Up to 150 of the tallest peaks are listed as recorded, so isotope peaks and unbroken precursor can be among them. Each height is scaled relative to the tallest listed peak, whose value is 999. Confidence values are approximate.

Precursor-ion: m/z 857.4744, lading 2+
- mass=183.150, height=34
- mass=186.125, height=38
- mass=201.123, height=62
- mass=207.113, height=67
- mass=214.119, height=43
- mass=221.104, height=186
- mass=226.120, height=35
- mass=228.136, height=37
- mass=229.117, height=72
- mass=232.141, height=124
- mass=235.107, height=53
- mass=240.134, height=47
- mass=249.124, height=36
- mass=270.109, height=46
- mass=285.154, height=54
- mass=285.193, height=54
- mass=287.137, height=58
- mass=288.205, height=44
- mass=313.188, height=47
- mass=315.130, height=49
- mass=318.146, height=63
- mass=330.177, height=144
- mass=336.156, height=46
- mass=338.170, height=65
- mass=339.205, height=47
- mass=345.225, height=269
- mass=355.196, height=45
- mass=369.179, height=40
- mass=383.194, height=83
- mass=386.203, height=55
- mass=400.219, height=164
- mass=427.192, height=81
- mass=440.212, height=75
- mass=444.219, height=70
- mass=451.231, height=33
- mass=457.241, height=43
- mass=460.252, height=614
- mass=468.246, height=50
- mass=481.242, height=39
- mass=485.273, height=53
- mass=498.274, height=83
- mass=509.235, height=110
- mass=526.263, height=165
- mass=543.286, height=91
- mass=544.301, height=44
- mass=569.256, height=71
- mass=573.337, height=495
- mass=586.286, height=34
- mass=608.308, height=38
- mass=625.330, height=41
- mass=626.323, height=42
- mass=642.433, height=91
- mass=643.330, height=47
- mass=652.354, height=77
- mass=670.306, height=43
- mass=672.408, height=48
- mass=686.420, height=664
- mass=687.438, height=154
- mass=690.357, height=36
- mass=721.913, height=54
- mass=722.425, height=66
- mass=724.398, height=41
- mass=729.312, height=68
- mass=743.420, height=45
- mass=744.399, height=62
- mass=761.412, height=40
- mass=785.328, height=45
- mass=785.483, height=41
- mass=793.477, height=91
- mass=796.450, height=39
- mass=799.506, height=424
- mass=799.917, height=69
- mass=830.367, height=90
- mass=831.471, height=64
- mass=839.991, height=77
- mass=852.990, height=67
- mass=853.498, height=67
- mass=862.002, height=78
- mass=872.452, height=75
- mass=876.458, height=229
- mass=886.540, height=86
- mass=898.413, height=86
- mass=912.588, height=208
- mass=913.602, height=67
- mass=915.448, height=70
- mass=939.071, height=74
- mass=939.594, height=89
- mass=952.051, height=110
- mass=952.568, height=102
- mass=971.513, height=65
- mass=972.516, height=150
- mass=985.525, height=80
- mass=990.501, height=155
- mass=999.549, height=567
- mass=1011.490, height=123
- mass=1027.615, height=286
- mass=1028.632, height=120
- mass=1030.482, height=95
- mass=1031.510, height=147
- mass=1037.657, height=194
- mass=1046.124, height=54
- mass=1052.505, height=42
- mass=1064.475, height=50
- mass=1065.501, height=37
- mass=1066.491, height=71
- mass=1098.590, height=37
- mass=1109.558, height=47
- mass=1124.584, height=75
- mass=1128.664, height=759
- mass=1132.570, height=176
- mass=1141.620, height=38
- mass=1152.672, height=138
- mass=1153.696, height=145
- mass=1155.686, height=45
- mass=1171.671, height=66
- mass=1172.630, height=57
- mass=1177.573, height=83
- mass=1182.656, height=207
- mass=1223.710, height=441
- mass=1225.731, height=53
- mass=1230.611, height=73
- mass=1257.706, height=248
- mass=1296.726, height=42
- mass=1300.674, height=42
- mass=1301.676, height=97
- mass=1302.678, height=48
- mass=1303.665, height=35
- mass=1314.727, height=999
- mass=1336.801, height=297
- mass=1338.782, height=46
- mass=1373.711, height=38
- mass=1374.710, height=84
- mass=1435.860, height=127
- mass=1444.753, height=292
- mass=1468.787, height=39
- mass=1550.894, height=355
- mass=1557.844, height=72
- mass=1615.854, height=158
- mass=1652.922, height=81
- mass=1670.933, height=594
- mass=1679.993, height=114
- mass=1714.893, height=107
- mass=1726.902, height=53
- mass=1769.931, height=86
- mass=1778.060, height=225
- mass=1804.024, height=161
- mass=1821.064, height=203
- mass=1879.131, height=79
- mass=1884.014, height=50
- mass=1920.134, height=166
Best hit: LDK(+43.01)GETDLILIDLGR
Match probability: 85%
Also possible: nothing close
PTMs: carbamylation on K3
Chemical formula: C74H128N20O26
Precursor error: +2.0 ppm
Cleavages seen: 12 of 14
Source protein: Phosphoribosylformylglycinamidine synthase (purL, Q9HXN2)
Protein positions: 819-833
Measured neutral mass: 1712.934 Da
Order not fixed by the main ion series: L1-D2, G14-R15
Peaks accounted for: 232.141 y2 +GR, 345.225 y3 +L, 460.252 y4 +D, 573.337 y5 +I, 686.420 y6 +L, 799.506 y7 +I, 912.588 y8 +L, 1027.615 y9 +D, 1128.664 y10 +T, 1257.706 y11 +E, 1314.727 y12 +G, 743.420 y13^2+ +K(+43.01), 229.117 b2 +LD, 400.219 b3 +K(+43.01), 457.241 b4 +G, 586.286 b5 +E, 915.448 b8 +TDL, 1141.620 b10 +IL, 1296.726 y12-H2O, 383.194 b3-NH3, 440.212 b4-NH3, 569.256 b5-NH3, 670.306 b6-NH3, 785.328 b7-NH3, 898.413 b8-NH3, 1124.584 b10-NH3, 761.412 b14-H2O^2+, 201.123 a2

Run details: Taxonomy: Pseudomonas aeruginosa BWHPSA046. The sample: strain: PAO1; material: total cell lysate; extract: streptavidin enrichment of desthiobiotin-clicked proteins. Proteolysis: trypsin. Measured on Q Exactive Plus. Fragments with a clear isotope pattern were recalculated as singly charged ions.